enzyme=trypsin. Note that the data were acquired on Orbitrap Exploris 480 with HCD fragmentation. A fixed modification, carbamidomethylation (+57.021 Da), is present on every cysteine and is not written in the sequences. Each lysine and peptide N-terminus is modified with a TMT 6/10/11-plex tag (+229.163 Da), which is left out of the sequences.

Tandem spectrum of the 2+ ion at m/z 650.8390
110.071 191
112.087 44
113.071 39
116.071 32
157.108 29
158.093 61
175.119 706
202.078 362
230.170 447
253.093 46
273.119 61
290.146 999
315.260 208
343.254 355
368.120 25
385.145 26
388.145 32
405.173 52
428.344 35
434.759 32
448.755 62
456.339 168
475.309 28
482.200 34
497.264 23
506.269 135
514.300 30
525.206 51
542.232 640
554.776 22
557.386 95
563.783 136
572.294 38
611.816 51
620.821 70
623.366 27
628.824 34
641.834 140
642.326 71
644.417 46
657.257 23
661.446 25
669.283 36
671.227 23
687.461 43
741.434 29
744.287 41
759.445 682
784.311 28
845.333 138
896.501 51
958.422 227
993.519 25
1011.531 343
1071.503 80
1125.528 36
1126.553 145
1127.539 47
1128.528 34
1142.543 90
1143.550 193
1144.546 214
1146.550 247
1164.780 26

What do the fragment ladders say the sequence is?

Precursor record: m/z 650.8390 | charge 2+ | neutral mass 1299.663 Da.

y-ion series, C-terminus onward, starting at 19.018 (water plus a proton):
y1 175.119: +156.101 = R
y2 290.146: +115.027 = D
y3 405.173: +115.027 = D
y4 542.232: +137.059 = H
y5 657.257: +115.025 = D
y6 744.287: +87.030 = S
y7 845.333: +101.046 = T
y8 958.422: +113.089 = L/I
Last y -> MH+ (whole peptide): 342.25 = L/I with the terminal +229.16

Start at 1.007 (a proton) and follow the b series from the N-terminus:
b1 343.254: +342.247 = L/I with the terminal +229.16
b2 456.339: +113.085 = L/I
b3 557.386: +101.047 = T
b4 644.417: +87.031 = S
b5 759.445: +115.028 = D
b6 896.501: +137.056 = H
b7 1011.531: +115.030 = D
b8 1126.553: +115.022 = D
Subtracting water and the last b ion from MH+: 156.11 = R

The peptide comes out as IITSDHDDR, calculated mass 1299.662 Da. The masses do not tell L from I, so that choice is not read from the ladders.

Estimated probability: 0.99
Matched peaks: 290.146 [y2]; 175.119 [y1]; 759.445 [b5]; 542.232 [y4]; 230.170 [tag ion]; 343.254 [b1]; 1011.531 [b7]; 958.422 [y8]; 315.260 [a1]; 110.071 [imm(H)]; 456.339 [b2]; 1126.553 [b8]; 641.834 [parent-H2O++]; 845.333 [y7]; 563.783 [b8++]; 506.269 [b7++]; 557.386 [b3]; 642.326 [parent-NH3++]; 448.755 [b6++]; 158.093 [y1-NH3]; 273.119 [y2-NH3]; 405.173 [y3]; 896.501 [b6]; 525.206 [y4-NH3]; 644.417 [b4]; 253.093 [int DH]; 112.087 [imm(R-NH3)]; 744.287 [y6]; 428.344 [a2]; 388.145 [y3-NH3]; 157.108 [y1-H2O]; 741.434 [b5-H2O]; 993.519 [b7-H2O]; 368.120 [int DHD]; 497.264 [b7-H2O++]; 657.257 [y5]; 554.776 [b8-H2O++]